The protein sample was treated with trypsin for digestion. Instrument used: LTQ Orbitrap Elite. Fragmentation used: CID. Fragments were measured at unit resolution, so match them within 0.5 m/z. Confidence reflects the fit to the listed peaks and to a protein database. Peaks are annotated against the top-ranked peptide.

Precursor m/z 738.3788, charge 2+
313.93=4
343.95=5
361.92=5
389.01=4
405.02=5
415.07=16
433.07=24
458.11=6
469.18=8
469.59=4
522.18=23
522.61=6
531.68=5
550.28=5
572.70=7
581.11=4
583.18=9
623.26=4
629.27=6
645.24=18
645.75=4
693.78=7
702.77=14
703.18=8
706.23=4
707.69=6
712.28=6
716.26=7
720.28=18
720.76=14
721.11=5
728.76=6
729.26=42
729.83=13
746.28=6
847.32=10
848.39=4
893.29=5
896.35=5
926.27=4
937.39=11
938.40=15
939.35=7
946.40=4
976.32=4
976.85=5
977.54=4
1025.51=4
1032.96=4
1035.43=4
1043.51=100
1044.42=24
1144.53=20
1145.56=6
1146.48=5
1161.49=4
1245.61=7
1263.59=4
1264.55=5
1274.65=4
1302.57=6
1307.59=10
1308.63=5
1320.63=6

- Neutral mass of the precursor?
  Result 1474.743 Da; calc: (m/z − 1.00728) × 2.

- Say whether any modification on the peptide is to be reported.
  No, nothing to report.

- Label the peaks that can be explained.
  415.07: b4-H2O+ | 433.07: b4+ | 522.18: y10++ | 572.70: y11++ | 583.18: y6+ | 629.27: b6+ | 645.24: y12-H2O++ | 702.77: y13++ | 712.28: b7-H2O+ | 729.26: parent-H2O++ | 746.28: y7+ | 847.32: y8+ | 848.39: y8+ isotope | 893.29: b8+ | 946.40: y9+ | 1025.51: y10-H2O+ | 1043.51: y10+ | 1044.42: y10+ isotope | 1144.53: y11+ | 1145.56: y11+ isotope | 1245.61: b12-H2O+ | 1263.59: b12+ | 1302.57: b13-H2O+ | 1307.59: y12+ | 1308.63: y12+ isotope | 1320.63: b13+

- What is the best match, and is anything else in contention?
  APYTPVTYGTLVGH
Match confidence: 99%

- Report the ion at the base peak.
  You are looking at y10+ at m/z 1043.51, which corresponds to the last 10 residues (PVTYGTLVGH), charge 1+.